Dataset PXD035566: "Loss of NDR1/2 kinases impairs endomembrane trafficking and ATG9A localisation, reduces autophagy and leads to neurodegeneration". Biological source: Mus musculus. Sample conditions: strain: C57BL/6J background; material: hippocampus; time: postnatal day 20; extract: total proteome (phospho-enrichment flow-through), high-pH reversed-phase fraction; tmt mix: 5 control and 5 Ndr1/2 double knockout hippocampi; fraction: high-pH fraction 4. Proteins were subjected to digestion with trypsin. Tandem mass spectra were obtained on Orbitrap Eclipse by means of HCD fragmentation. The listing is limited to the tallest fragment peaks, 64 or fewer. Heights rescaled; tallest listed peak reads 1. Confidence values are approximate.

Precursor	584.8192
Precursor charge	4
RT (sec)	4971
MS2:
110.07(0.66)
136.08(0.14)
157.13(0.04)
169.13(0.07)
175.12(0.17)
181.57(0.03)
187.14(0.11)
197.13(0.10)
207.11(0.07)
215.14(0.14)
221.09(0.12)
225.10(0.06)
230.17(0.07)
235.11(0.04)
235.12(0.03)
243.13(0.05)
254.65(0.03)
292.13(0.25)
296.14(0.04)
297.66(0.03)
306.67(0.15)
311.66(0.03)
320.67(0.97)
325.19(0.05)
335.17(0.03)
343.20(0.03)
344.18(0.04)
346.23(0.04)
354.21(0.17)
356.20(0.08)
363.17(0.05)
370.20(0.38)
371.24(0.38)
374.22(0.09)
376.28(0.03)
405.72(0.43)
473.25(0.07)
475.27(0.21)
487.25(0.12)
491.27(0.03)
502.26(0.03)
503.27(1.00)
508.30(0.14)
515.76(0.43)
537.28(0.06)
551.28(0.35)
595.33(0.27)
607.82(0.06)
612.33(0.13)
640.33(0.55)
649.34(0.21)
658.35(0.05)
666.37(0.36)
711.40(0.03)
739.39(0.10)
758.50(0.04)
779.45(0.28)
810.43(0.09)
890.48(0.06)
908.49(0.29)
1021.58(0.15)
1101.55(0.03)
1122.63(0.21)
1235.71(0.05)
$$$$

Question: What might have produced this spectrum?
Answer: (tmt)-GSEHVAYGAITLELASHPVR [high, 99%]

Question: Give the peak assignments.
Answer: {"175.12": "y1", "371.24": "y3", "508.30": "y4", "254.65": "y4++", "595.33": "y5", "666.37": "y6", "779.45": "y7", "908.49": "y8", "1021.58": "y9", "1122.63": "y10", "1235.71": "y11", "374.22": "b2", "503.27": "b3", "640.33": "b4", "320.67": "b4++", "739.39": "b5", "370.20": "b5++", "810.43": "b6", "405.72": "b6++", "487.25": "b7++", "515.76": "b8++", "1101.55": "b9", "551.28": "b9++", "607.82": "b10++", "658.35": "b11++", "354.21": "y3-NH3", "491.27": "y4-NH3", "649.34": "y6-NH3", "890.48": "y8-H2O", "311.66": "b4-H2O++", "346.23": "a2", "475.27": "a3", "612.33": "a4", "711.40": "a5", "169.13": "PV-CO internal", "187.14": "IT-CO internal", "197.13": "PV internal", "207.11": "AY-CO internal", "215.14": "IT internal", "221.09": "YG internal", "225.10": "SH internal", "235.11": "AY internal", "235.12": "HP internal", "243.13": "LE internal", "292.13": "AYG internal", "296.14": "ASH internal", "343.20": "GAIT internal", "344.18": "TLE internal", "363.17": "AYGA internal", "110.07": "Imm-H", "136.08": "Imm-Y", "230.17": "intact tag"}